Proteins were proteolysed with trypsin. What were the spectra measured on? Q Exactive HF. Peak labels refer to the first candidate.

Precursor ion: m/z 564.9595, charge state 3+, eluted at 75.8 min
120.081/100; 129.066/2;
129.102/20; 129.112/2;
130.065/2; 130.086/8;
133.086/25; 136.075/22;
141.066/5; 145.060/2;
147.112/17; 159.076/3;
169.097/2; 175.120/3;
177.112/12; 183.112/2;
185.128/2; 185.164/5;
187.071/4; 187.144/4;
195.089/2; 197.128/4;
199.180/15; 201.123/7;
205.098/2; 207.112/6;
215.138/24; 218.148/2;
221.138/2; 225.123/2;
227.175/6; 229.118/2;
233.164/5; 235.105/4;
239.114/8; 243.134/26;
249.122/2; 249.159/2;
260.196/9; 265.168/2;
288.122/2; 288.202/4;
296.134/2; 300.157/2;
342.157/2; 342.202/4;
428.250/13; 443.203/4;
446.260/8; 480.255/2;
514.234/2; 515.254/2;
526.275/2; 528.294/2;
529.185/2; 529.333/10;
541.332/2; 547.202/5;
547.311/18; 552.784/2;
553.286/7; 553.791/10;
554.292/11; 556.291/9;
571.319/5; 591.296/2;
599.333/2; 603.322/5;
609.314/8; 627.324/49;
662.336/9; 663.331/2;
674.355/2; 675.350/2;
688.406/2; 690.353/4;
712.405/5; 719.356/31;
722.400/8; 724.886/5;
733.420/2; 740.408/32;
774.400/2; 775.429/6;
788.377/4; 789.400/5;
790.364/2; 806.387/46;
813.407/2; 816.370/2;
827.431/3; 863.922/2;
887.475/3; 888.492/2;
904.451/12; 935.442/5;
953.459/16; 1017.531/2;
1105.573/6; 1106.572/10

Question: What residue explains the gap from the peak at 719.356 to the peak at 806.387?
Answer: Here the gap is 87.031, a match for serine (S) with its residue mass of 87.032.

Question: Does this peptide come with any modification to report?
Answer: No, nothing to report.

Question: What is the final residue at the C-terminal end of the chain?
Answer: Lysine, K.

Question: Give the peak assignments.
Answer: y1 +K = 147.112, y2 +I = 260.196, y4 +GE = 446.260, y5 +T = 547.311, y6 +D = 662.336, y7 +G = 719.356, y8 +S = 806.387, y9 +F = 953.459, b2 +TH = 239.114, b3 +G = 296.134, b4 +F = 443.203, b5 +L = 556.291, b6 +A = 627.324, b7 +L = 740.408, b8 +F = 887.475, y1-H2O = 129.102, y1-NH3 = 130.086, y4-H2O = 428.250, y8-H2O = 788.377, y9-H2O = 935.442, b6-H2O = 609.314, b7-H2O = 722.400, a5 = 528.294, a6 = 599.333, TG-H2O internal = 141.066, SG internal = 145.060, TG internal = 159.076, LA internal = 185.128, GE internal = 187.071, HG internal = 195.089, GF internal = 205.098, FS-CO internal = 207.112, EI-CO internal = 215.138, EI-H2O internal = 225.123, FS internal = 235.105, EI internal = 243.134, GEI internal = 300.157, HGF internal = 342.157, Imm-F = 120.081

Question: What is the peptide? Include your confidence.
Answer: THGFLALFSGDTGEIK (prob. 0.99)

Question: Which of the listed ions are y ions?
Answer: y1, y2, y4, y5, y6, y7, y8 and y9.

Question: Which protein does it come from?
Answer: RuvB-like helicase (100122898, A0A7M7H228), residues 258 to 273.

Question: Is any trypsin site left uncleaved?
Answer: None present.

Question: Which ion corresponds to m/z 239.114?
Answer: The peak at m/z 239.114 is assigned to b2, which represents the first 2 residues (TH), charge 1+.